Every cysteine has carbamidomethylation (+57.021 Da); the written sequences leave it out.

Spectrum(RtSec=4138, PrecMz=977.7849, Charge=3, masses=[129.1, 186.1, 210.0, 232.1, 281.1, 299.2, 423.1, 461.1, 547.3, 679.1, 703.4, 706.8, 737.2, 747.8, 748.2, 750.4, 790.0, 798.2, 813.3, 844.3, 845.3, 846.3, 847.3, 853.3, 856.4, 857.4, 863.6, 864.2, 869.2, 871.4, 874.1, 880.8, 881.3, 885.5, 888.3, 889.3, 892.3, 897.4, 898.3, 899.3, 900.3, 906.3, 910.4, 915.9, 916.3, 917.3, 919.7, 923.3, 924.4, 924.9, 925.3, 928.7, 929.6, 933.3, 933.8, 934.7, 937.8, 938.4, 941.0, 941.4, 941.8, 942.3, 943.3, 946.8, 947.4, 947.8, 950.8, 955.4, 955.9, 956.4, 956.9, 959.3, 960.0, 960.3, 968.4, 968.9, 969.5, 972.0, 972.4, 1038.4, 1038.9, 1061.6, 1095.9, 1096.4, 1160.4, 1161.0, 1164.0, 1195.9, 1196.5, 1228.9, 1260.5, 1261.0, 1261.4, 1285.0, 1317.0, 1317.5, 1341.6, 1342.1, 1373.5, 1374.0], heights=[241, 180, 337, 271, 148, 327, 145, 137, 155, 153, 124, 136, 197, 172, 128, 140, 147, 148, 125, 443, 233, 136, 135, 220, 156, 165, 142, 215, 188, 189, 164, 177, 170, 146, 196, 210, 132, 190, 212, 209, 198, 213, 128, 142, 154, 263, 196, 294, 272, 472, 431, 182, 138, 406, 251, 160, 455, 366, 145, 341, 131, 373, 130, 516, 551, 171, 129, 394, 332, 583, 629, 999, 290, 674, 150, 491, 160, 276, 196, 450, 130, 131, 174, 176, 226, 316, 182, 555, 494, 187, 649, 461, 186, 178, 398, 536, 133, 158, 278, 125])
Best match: GKLIEAEDNMNCQM(+15.99)SNITVTYRDGR - 50%; GKLIEAEDNM(+15.99)NCQMSNITVTYRDGR - 40%
Neutral mass: 2930.333 Da
Assignments, assuming the first: 186.1 b2, 232.1 y2, 281.1 b3-H2O, 299.2 b3, 750.4 y6-NH3, 856.4 b8, 869.2 b15^2, 915.9 y15^2, 972.0 parent-H2O^3, 1038.4 y17^2, 1096.4 y18^2, 1161.0 y19^2, 1195.9 y20^2, 1260.5 y21^2, 1317.5 y22^2, 1373.5 y23^2

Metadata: Organism: Homo sapiens. Protein digestion was performed with trypsin. Instrument: Orbitrap Fusion Lumos (fragmentation by HCD). Fragments were measured at unit resolution, so match them within 0.5 m/z.